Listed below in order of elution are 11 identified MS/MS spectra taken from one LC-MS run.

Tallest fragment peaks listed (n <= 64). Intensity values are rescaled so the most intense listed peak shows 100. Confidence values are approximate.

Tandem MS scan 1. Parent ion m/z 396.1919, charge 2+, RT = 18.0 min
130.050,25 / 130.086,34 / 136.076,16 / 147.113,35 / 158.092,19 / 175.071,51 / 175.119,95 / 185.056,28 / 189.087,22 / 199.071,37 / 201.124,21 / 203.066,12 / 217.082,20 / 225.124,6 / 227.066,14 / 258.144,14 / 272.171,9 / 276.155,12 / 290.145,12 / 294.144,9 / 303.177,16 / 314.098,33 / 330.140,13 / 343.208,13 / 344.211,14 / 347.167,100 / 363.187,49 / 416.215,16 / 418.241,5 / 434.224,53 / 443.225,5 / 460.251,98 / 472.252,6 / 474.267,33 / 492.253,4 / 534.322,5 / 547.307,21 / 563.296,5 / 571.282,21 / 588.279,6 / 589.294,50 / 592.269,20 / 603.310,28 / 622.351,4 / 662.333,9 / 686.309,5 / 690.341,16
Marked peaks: [(147.11, "y1"), (276.16, "y2"), (363.19, "y3"), (434.22, "y4"), (547.31, "y5"), (662.33, "y6"), (130.09, "y1-NH3"), (258.14, "y2-H2O"), (416.22, "y4-H2O"), (227.07, "b2-H2O"), (217.08, "a2")]
Proposed peptide: EDLASEK
Estimated probability: 99%
Bond coverage: 6 of 6

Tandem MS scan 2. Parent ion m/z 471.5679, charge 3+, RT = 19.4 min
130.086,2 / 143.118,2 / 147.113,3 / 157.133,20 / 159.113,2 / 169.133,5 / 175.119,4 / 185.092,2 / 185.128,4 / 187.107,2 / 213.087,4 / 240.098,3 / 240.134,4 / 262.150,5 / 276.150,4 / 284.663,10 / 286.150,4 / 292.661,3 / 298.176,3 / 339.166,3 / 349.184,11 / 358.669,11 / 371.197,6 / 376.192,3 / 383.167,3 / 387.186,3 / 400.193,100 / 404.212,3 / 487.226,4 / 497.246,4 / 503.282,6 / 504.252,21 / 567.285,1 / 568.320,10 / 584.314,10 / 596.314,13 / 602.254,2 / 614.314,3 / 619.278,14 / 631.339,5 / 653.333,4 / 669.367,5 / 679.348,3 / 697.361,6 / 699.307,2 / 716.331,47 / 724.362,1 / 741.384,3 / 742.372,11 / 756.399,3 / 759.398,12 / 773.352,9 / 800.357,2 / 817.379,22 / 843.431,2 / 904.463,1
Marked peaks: [(175.12, "y1"), (262.15, "y2"), (376.19, "y3"), (504.25, "y4"), (619.28, "y5"), (716.33, "y6"), (358.67, "y6 2+"), (817.38, "y7"), (286.15, "b2"), (400.19, "b3"), (497.25, "b4"), (596.31, "b5"), (697.36, "b6"), (349.18, "b6 2+"), (487.23, "y4-NH3"), (602.25, "y5-NH3"), (699.31, "y6-NH3"), (800.36, "y7-NH3"), (383.17, "b3-NH3"), (679.35, "b6-H2O"), (568.32, "a5"), (669.37, "a6"), (185.09, "PD-CO internal"), (213.09, "PD internal"), (298.18, "PVT internal")]
Proposed peptide: RENPVTPDQNSR
Estimated probability: 99%
Bond coverage: 10 of 11 | Protein: Proliferation marker protein Ki-67 (Mki67, E9PVX6)
Apparently also in the isolation window: AIQQVQEK, 2+, precursor 472.26. Ions: y1 147.11, b2 185.13, y3 404.21, y4 503.28, y5 631.34, y6 759.40

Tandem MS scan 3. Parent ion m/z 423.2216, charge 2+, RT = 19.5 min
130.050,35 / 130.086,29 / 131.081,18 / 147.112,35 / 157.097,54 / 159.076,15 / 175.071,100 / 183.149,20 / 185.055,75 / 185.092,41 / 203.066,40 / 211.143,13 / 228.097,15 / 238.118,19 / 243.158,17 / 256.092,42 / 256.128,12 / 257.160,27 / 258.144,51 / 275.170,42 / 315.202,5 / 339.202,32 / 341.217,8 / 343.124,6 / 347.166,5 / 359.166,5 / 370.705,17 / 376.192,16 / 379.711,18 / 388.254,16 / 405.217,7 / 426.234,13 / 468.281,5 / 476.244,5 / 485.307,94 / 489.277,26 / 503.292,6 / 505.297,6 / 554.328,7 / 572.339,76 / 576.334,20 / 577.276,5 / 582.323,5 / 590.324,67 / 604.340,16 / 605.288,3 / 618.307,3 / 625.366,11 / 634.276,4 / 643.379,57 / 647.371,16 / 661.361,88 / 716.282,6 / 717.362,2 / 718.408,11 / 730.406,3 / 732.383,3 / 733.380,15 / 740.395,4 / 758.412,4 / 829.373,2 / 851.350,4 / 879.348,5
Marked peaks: [(147.11, "y1"), (275.17, "y2"), (388.25, "y3"), (485.31, "y4"), (243.16, "y4 2+"), (572.34, "y5"), (643.38, "y6"), (730.41, "y7"), (203.07, "b2"), (130.09, "y1-NH3"), (257.16, "y2-H2O"), (258.14, "y2-NH3"), (468.28, "y4-NH3"), (554.33, "y5-H2O"), (625.37, "y6-H2O"), (185.06, "b2-H2O"), (256.09, "b3-H2O"), (343.12, "b4-H2O"), (175.07, "a2"), (131.08, "SA-CO internal"), (157.10, "SP-CO internal"), (159.08, "SA internal"), (183.15, "PI-CO internal"), (185.09, "SP internal"), (211.14, "PI internal"), (238.12, "ASP-H2O internal"), (256.13, "ASP internal"), (339.20, "PIQ internal"), (426.23, "SPIQ internal")]
Proposed peptide: DSASPIQK
Estimated probability: 99%
Bond coverage: 7 of 7 | Protein: Treacle protein (Tcof1, O08784)

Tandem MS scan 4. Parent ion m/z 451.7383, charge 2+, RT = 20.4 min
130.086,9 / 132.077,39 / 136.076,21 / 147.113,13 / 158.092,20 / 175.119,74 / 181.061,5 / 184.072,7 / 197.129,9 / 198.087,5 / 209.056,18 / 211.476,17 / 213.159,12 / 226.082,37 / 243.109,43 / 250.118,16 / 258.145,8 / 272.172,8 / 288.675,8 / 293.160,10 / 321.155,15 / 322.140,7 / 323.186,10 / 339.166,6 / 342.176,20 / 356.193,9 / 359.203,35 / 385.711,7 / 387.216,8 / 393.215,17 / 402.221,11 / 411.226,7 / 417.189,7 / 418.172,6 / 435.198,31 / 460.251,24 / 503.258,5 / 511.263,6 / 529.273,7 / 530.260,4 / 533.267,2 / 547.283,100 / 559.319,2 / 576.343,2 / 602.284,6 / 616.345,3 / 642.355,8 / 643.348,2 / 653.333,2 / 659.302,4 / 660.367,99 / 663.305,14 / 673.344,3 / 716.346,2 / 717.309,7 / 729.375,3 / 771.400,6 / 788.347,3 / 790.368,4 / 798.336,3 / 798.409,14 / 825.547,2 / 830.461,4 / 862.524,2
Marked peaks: [(175.12, "y1"), (359.20, "y3"), (460.25, "y4"), (547.28, "y5"), (660.37, "y6"), (243.11, "b2"), (356.19, "b3"), (158.09, "y1-NH3"), (342.18, "y3-NH3"), (529.27, "y5-H2O"), (530.26, "y5-NH3"), (642.36, "y6-H2O"), (771.40, "y7-NH3"), (385.71, "y7-H2O 2+"), (226.08, "b2-NH3"), (339.17, "b3-NH3")]
Proposed peptide: NQLSTPSR
Estimated probability: 99%
Bond coverage: 5 of 7 | Protein: Rho GTPase-activating protein 11A (Arhgap11a, Q80Y19)

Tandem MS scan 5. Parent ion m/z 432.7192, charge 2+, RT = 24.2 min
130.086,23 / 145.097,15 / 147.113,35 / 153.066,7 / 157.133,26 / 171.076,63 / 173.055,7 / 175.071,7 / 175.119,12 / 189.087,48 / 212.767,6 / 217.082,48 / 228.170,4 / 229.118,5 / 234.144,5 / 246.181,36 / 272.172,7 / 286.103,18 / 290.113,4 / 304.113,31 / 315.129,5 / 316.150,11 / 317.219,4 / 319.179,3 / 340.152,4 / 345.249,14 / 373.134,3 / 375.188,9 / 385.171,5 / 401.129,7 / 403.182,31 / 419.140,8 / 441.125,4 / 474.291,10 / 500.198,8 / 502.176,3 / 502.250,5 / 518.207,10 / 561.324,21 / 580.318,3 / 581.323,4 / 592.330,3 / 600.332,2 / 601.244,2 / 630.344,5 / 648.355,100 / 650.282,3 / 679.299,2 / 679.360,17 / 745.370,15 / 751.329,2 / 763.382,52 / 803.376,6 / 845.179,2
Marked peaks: [(147.11, "y1"), (246.18, "y2"), (345.25, "y3"), (474.29, "y4"), (561.32, "y5"), (648.36, "y6"), (763.38, "y7"), (217.08, "b2"), (304.11, "b3"), (130.09, "y1-NH3"), (228.17, "y2-H2O"), (630.34, "y6-H2O"), (745.37, "y7-H2O"), (286.10, "b3-H2O"), (373.13, "b4-H2O"), (502.18, "b5-H2O"), (601.24, "b6-H2O"), (189.09, "a2"), (175.07, "SS internal"), (229.12, "EV internal"), (316.15, "SEV internal"), (403.18, "SSEV internal"), (419.14, "DSSE internal")]
Proposed peptide: TDSSEVVK
Estimated probability: 99%
Bond coverage: 7 of 7 | Protein: E3 ubiquitin-protein ligase UHRF2 (Uhrf2, Q7TMI3)

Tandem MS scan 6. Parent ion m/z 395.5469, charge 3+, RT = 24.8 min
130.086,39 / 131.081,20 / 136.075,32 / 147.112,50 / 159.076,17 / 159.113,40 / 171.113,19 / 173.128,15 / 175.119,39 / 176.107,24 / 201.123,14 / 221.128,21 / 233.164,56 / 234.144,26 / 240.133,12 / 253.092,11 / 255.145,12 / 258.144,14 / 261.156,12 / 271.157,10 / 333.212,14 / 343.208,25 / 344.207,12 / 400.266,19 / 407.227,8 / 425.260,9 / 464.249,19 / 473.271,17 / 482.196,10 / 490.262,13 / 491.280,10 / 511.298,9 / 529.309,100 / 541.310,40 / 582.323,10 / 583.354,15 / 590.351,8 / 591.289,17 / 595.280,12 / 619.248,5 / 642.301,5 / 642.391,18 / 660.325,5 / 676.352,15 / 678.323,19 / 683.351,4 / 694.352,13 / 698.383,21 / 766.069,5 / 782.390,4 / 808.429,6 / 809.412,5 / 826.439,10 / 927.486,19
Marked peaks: [(147.11, "y1"), (234.14, "y2"), (333.21, "y3"), (583.35, "y5"), (698.38, "y6"), (826.44, "y7"), (927.49, "y8"), (464.25, "y8 2+"), (159.08, "b2"), (258.14, "b3"), (130.09, "y1-NH3"), (808.43, "y7-H2O"), (809.41, "y7-NH3"), (240.13, "b3-H2O"), (131.08, "a2"), (482.20, "TQDH internal")]
Proposed peptide: ASVTQDHIVSK
Estimated probability: 99%
Bond coverage: 8 of 10 | Protein: Cell division cycle-associated protein 2 (Cdca2, Q14B71)

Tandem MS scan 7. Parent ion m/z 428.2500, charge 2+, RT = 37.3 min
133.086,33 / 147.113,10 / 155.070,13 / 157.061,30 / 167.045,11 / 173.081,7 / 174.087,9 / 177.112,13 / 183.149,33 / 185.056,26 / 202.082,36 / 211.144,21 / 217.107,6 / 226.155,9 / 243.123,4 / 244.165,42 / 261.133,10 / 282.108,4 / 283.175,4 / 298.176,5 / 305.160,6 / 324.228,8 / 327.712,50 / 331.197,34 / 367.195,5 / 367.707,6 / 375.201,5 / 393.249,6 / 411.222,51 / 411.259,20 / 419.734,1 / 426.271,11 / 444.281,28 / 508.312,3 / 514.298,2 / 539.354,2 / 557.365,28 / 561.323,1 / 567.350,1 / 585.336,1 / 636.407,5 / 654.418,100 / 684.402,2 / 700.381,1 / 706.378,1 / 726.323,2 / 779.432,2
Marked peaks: [(147.11, "y1"), (244.17, "y2"), (331.20, "y3"), (444.28, "y4"), (557.37, "y5"), (654.42, "y6"), (327.71, "y6 2+"), (202.08, "b2"), (226.16, "y2-H2O"), (426.27, "y4-H2O"), (539.35, "y5-H2O"), (636.41, "y6-H2O"), (185.06, "b2-NH3"), (282.11, "b3-NH3"), (174.09, "a2"), (419.73, "parent-NH3 2+"), (183.15, "PL-CO internal"), (211.14, "PL internal"), (298.18, "LSP internal"), (324.23, "PLL internal"), (411.26, "PLLS internal"), (508.31, "PLLSP internal")]
Proposed peptide: SNPLLSPK
Estimated probability: 99%
Bond coverage: 6 of 7 | Protein: Proliferation marker protein Ki-67 (Mki67, E9PVX6)

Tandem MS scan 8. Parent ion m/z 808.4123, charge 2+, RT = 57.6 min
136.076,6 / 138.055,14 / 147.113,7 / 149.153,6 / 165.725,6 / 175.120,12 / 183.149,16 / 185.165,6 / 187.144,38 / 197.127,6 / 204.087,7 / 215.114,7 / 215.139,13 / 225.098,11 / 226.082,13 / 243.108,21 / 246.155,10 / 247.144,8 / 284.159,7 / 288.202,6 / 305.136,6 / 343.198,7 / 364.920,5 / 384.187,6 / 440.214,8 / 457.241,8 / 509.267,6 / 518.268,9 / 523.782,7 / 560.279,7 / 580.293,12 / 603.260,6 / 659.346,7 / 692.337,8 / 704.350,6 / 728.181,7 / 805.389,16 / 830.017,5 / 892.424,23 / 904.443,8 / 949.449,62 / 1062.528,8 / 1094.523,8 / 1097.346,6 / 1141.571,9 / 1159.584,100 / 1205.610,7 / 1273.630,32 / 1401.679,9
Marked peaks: [(175.12, "y1"), (518.27, "y4"), (704.35, "y5"), (805.39, "y6"), (892.42, "y7"), (949.45, "y8"), (1062.53, "y9"), (1159.58, "y10"), (580.29, "y10 2+"), (1273.63, "y11"), (1401.68, "y12"), (215.14, "b2"), (343.20, "b3"), (457.24, "b4"), (1141.57, "y10-H2O"), (692.34, "y12-H2O 2+"), (197.13, "b2-H2O"), (440.21, "b4-NH3"), (187.14, "a2"), (215.11, "QN-CO internal"), (243.11, "QN internal")]
Proposed peptide: TIQNPIGSTWNTQR
Estimated probability: 99%
Bond coverage: 10 of 13 | Protein: U3 small nucleolar RNA-associated protein 14 homolog A (Utp14a, Q640M1)

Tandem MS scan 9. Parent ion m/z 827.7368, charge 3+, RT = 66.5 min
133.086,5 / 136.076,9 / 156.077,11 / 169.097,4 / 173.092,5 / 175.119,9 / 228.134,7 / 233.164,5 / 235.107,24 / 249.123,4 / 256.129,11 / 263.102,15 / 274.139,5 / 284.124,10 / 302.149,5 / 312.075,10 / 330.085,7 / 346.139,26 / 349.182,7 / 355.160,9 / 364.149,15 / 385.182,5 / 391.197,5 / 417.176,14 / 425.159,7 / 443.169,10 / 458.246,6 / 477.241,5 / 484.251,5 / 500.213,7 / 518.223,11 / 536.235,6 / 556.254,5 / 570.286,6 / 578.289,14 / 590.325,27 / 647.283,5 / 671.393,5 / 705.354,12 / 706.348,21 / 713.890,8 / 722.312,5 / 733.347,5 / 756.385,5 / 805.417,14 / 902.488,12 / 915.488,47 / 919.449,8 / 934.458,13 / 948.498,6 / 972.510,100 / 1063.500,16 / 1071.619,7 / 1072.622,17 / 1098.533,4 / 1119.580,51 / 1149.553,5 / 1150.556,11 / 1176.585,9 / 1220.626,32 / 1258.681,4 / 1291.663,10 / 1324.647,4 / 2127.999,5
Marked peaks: [(175.12, "y1"), (349.18, "y3"), (477.24, "y4"), (578.29, "y5"), (706.35, "y6"), (805.42, "y7"), (934.46, "y8"), (1063.50, "y9"), (1176.59, "y10"), (733.35, "y13 2+"), (756.39, "b8"), (919.45, "b9"), (169.10, "b2-H2O"), (136.08, "Y immonium")]
Proposed peptide: VSPASSVQYPMSALEEVQTQSSR
Estimated probability: 99%
Bond coverage: 12 of 22 | Protein: Protein TASOR 2 (Tasor2, Q5DTT3)
Apparently also in the isolation window: DFTATFGPLDSLNTR, 2+, precursor 827.91. Ions: b2 263.10, b3 364.15, b5 536.24, y5 590.33, y6 705.35, y8 915.49, y9 972.51, y10 1119.58, y11 1220.63, y12 1291.66

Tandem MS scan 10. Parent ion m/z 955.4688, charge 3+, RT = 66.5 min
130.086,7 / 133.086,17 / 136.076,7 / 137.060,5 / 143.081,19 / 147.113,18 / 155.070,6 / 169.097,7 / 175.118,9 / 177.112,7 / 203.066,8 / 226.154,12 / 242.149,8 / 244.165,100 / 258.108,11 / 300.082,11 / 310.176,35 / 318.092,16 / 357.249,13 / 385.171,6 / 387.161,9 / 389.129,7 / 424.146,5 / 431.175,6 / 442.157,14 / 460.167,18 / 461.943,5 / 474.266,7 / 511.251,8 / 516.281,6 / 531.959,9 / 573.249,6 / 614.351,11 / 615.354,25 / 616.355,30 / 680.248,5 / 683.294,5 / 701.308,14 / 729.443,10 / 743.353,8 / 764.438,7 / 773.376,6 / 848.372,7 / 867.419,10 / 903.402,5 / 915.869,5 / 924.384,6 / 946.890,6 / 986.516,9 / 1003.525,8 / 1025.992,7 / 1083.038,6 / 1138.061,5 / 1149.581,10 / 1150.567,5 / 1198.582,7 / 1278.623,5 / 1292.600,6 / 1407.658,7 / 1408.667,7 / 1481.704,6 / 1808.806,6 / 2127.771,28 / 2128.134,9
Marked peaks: [(147.11, "y1"), (244.17, "y2"), (357.25, "y3"), (986.52, "y9"), (1149.58, "y10"), (1278.62, "y11"), (1407.66, "y12"), (1025.99, "y18 2+"), (143.08, "b2"), (258.11, "b3"), (460.17, "b5"), (573.25, "b6"), (701.31, "b7"), (130.09, "y1-NH3"), (226.15, "y2-H2O"), (1138.06, "y20-NH3 2+"), (442.16, "b5-H2O"), (683.29, "b7-H2O"), (300.08, "DSD-H2O internal"), (318.09, "DSD internal"), (389.13, "ADSD internal"), (431.18, "DSDL internal"), (136.08, "Y immonium"), (1408.67, "y12 isotope")]
Proposed peptide: AADSDLQITNAQTKEEYTDDNALIPK
Estimated probability: 99%
Bond coverage: 13 of 25 | Protein: E3 ubiquitin-protein ligase RBBP6 (Rbbp6, P97868)

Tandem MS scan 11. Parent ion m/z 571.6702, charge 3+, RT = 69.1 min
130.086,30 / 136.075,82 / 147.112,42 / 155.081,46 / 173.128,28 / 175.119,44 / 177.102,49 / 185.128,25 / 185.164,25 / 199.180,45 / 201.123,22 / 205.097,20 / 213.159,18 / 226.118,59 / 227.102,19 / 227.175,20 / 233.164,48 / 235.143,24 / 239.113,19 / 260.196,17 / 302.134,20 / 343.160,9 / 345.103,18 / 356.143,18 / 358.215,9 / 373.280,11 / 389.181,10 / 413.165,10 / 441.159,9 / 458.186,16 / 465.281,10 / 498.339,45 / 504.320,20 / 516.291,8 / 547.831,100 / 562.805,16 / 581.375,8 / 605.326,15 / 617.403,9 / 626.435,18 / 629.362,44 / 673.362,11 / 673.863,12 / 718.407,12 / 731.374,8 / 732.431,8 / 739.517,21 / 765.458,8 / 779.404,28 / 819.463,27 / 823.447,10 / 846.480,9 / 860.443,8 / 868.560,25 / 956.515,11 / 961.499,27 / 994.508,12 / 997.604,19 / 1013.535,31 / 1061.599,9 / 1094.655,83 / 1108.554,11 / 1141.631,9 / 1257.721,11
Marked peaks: [(175.12, "y1"), (498.34, "y4"), (626.44, "y5"), (739.52, "y6"), (868.56, "y7"), (997.60, "y8"), (1094.66, "y9"), (547.83, "y9 2+"), (1257.72, "y10"), (629.36, "y10 2+"), (155.08, "b2-H2O"), (226.12, "b3-H2O"), (356.14, "PEE internal"), (136.08, "Y immonium")]
Proposed peptide: ATALVYPEELKPILR
Estimated probability: 99%
Bond coverage: 8 of 14 | Protein: Telomere-associated protein RIF1 (Rif1, Q6PR54)
Apparently also in the isolation window: IITHPNFNGNTLDNDIMLIK, 4+, precursor 571.55. Ions: y1 147.11, b2 227.18, y2 260.20, y3 373.28, b4 465.28, y4 504.32, y5 617.40, y6 732.43, b7 823.45, y8 961.50, b9 994.51, b10 1108.55

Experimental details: The specimen is from Mus musculus. The study asks which proteins interact with the ubiquitin ligase Uhrf2 in hepatocytes, since Uhrf2 regulates liver regeneration. AML12 cells with doxycycline-inducible Uhrf2-BioID were biotin-labelled, some also treated with the proteasome inhibitor MG-132, and biotinylated proteins were pulled down with streptavidin for mass spectrometry. Cells lysed in BioID buffer; biotinylated proteins captured on streptavidin Dynabeads, washed, on-bead trypsin digestion overnight; peptides in 3% acetonitrile/0.1% formic acid analysed by LC-MS/MS on a Q Exactive HF. Sample details: strain: AML12; material: hepatocyte cell line cells; genotype: doxycycline-inducible Uhrf2-BioID; treatment: doxycycline + MG-132; dose: doxycycline 10 ug/ml, MG-132 5 uM; medium: DMEM, 10% FBS, 1% penicillin/streptomycin, 50 uM biotin; extract: streptavidin pull-down of biotinylated proteins. Proteins were cut into peptides with trypsin. The experiment used Q Exactive HF as its mass spectrometer.